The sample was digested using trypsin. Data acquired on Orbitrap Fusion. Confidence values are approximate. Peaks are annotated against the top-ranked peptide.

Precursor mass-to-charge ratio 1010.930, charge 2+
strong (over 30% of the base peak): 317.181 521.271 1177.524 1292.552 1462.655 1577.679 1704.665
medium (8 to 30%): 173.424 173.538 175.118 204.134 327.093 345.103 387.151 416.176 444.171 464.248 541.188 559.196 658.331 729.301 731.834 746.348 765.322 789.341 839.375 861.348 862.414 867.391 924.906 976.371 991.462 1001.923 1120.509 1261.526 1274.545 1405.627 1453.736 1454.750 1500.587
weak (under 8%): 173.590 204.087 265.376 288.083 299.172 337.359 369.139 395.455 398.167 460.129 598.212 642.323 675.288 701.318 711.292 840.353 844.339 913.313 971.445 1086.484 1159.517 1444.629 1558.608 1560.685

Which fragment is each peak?
- y2, 204.134
- b3, 288.083
- y3-H2O, 299.172
- y3, 317.181
- b4-H2O, 327.093
- b4, 345.103
- int DDGV, 387.151
- a5, 416.176
- b5, 444.171
- y4, 464.248
- y5, 521.271
- b6-H2O, 541.188
- b6, 559.196
- b7-H2O, 598.212
- y6, 658.331
- b8-H2O, 711.292
- b8, 729.301
- y14++, 731.834
- y15++, 789.341
- b9, 844.339
- y8, 862.414
- y17++, 867.391
- y18++, 924.906
- y9, 991.462
- precursor-H2O++, 1001.923
- y10, 1120.509
- y11-H2O, 1159.517
- y11, 1177.524
- y12-H2O, 1274.545
- y12, 1292.552
- y13, 1405.627
- y14-H2O, 1444.629
- y14, 1462.655
- b15, 1500.587
- y15, 1577.679
- b17, 1704.665

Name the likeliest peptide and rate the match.
#1 GDDGVDGLDGEEGFHGFP[+15.9949]GK	0.90

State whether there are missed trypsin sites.
Count: 0.